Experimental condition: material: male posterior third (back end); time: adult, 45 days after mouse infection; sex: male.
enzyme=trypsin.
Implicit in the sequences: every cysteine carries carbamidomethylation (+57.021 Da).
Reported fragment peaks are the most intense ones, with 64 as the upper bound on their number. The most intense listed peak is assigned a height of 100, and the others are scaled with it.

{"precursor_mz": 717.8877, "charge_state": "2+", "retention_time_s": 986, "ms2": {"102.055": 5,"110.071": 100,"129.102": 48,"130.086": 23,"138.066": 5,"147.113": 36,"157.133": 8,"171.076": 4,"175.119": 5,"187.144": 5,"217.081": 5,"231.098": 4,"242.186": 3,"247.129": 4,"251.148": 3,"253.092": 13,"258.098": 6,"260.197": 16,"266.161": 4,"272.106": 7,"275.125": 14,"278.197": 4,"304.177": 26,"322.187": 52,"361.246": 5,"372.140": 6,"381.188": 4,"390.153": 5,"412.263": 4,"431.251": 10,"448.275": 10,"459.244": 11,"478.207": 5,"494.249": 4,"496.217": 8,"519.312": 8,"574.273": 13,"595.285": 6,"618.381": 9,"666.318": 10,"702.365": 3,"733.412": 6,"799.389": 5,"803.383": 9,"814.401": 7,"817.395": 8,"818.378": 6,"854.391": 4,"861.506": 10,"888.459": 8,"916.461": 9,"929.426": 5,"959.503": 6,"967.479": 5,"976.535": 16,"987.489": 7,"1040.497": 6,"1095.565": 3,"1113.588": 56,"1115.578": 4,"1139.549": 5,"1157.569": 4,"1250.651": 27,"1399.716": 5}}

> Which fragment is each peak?
147.11 y(1) +K | 260.20 y(2) +L | 361.25 y(3) +T | 448.28 y(4) +S | 519.31 y(5) +A | 618.38 y(6) +V | 733.41 y(7) +D | 861.51 y(8) +K | 431.25 y(8)^2 | 976.54 y(9) +D | 1113.59 y(10) +H | 1250.65 y(11) +H | 322.19 b(3) +ALH | 459.24 b(4) +H | 574.27 b(5) +D | 702.37 b(6) +K | 817.40 b(7) +D | 916.46 b(8) +V | 987.49 b(9) +A | 494.25 b(9)^2 | 129.10 y(1)-H2O | 130.09 y(1)-NH3 | 242.19 y(2)-H2O | 959.50 y(9)-NH3 | 1095.57 y(10)-H2O | 304.18 b(3)-H2O | 799.39 b(7)-H2O | 1157.57 b(11)-H2O | 157.13 a(2) | 247.13 int HH-CO | 251.15 int LH | 253.09 int HD | 275.13 int HH | 381.19 int HDK | 390.15 int HHD | 496.22 int HDKD | 110.07 Imm-H

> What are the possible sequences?
* ALHHDKDVASTLK (99%)

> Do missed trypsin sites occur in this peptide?
The count is 1, after K6.

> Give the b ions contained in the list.
b3, b4, b5, b6, b7, b8 and b9.

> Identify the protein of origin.
Dynein light chain (c3412_g1_i1, A0A146MGF5), residues 31 to 43.